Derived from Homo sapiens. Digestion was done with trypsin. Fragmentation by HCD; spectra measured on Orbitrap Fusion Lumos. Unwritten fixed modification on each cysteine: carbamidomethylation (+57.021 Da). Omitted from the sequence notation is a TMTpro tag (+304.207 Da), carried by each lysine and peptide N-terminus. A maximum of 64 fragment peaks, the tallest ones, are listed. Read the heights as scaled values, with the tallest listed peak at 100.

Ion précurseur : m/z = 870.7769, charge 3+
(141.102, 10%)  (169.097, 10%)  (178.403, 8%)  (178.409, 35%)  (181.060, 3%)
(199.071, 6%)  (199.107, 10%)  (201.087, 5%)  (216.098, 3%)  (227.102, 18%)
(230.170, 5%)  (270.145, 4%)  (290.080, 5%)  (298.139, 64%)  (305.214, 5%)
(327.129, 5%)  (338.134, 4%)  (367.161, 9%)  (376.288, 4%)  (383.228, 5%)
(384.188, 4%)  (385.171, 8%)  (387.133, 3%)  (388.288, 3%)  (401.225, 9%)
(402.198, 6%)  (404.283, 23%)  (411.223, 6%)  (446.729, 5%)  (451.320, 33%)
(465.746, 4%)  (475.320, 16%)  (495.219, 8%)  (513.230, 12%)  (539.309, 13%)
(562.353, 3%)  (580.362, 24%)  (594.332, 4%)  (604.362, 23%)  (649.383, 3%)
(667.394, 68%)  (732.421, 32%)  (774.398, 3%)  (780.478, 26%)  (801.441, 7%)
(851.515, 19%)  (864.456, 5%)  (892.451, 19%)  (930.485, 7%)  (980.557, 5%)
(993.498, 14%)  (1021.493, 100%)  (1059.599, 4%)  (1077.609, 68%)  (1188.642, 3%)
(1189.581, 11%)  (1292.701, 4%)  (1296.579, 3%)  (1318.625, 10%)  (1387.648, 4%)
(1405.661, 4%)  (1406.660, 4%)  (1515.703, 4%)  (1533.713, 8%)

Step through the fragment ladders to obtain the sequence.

The precursor's neutral mass is 2609.309 Da, given m/z 870.7769 and charge 3+.

Beginning at water plus a proton (19.018), read the y ions from the C-terminus:
y1 451.320: +432.302 = K(+304.21)
y2 580.362: +129.042 = E
y3 667.394: +87.032 = S
y4 780.478: +113.084 = L/I
y5 851.515: +71.037 = A
y6 980.557: +129.042 = E
y7 1077.609: +97.052 = P
y9 1292.701: +215.092 = tentatively N + T, or Q + S, order unknown
Subtracting the last y ion from MH+: 1317.62 = a gap, not read here

The b series goes from the N-terminus, and its starting value is a proton (1.007):
b1 404.283: +403.276 = V with the terminal +304.21
b2 475.320: +71.037 = A
b3 604.362: +129.042 = E
b4 732.421: +128.059 = Q
b5 892.451: +160.030 = C(+57.02)
b6 1021.493: +129.042 = E
b8 1189.581: +168.088 = tentatively A + P, order unknown
b9 1318.625: +129.044 = E
b10 1405.661: +87.036 = S
b11 1533.713: +128.052 = Q

These steps get as far as VAEQCE[168.088]ESQPEALSEK, leaving the gaps open. L stands for leucine or isoleucine, which have the same mass.

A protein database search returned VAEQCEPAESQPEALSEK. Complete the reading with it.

168.088 = PA (calculated 168.090)
Whole peptide: calculated 2609.314 Da, measured 2609.309.

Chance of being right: 99%
Annotation:
141.102 internal-PA-28
169.097 internal-PA
199.107 internal-EP-28
201.087 internal-AE
216.098 internal-SQ
227.102 internal-EP
290.080 internal-CE
298.139 internal-EPA
305.214 intact tag
376.288 a1
385.171 internal-PAES
387.133 internal-CEP
404.283 b1
411.223 internal-PEAL
451.320 y1
475.320 b2
513.230 internal-PAESQ
539.309 y7^2+
562.353 y2-18
580.362 y2
594.332 y8-18^2+
604.362 b3
649.383 y3-18
667.394 y3
732.421 b4
780.478 y4
851.515 y5
864.456 a5
892.451 b5
980.557 y6
993.498 a6
1021.493 b6
1059.599 y7-18
1077.609 y7
1188.642 y8-17
1189.581 b8
1292.701 y9
1318.625 b9
1387.648 b10-18
1405.661 b10
1406.660 b10 iso1
1515.703 b11-18
1533.713 b11